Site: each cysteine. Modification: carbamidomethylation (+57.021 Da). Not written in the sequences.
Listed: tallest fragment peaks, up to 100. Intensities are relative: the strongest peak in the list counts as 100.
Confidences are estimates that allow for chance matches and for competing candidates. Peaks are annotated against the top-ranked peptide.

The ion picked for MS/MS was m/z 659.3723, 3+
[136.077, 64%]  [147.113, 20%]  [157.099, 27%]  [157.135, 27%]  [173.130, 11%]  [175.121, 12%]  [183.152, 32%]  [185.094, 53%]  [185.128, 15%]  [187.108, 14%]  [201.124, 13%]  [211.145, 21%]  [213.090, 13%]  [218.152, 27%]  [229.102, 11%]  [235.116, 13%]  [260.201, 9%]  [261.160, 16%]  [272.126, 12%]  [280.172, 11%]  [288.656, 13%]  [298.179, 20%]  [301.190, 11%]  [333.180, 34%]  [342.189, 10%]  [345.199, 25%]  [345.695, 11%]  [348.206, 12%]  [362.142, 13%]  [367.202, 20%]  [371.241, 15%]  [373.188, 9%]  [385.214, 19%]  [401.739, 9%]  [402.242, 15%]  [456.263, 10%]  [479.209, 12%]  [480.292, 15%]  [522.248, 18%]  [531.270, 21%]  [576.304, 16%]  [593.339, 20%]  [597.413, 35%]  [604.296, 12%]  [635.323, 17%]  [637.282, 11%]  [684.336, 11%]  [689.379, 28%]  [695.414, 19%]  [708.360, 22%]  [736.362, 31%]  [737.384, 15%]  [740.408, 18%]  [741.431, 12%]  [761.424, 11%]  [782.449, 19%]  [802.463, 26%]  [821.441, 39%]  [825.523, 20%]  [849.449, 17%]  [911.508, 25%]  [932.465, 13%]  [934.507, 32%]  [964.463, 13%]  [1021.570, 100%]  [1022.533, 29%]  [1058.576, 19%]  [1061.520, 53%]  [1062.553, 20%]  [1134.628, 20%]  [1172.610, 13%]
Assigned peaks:
y1 +K 147.113
y2 +N 261.160
y5 +LTC 635.323
y6 +T 736.362
y7 +I 849.449
y8 +D 964.463
y9 +P 1061.520
y9^2 531.270
y13^2 761.424
b2 +IP 211.145
b3 +M 342.189
b6 +LPH 689.379
b6^2 345.199
b7 +L 802.463
b7^2 401.739
a2 183.152
internal-LPH 348.206
Candidate peptides:
1. IPMLPHLLPDITLTCNK (prob. 0.99)
Modified residues: only the fixed ones
Mass error: +16.0 ppm
Share of listed intensity explained: 25%
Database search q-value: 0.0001
From protein: Tyrosine-protein phosphatase non-receptor type 13 (PTPN13, Q12923)
Observed mass: 1975.095 Da
Stretches of unproven order: I1-P2, P5-H6, L13-C15

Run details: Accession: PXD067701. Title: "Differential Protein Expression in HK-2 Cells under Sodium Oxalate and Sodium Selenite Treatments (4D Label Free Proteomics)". Sample origin: Homo sapiens. The sample was digested using trypsin. The mass spectrometer used was Q Exactive, with HCD as the fragmentation method.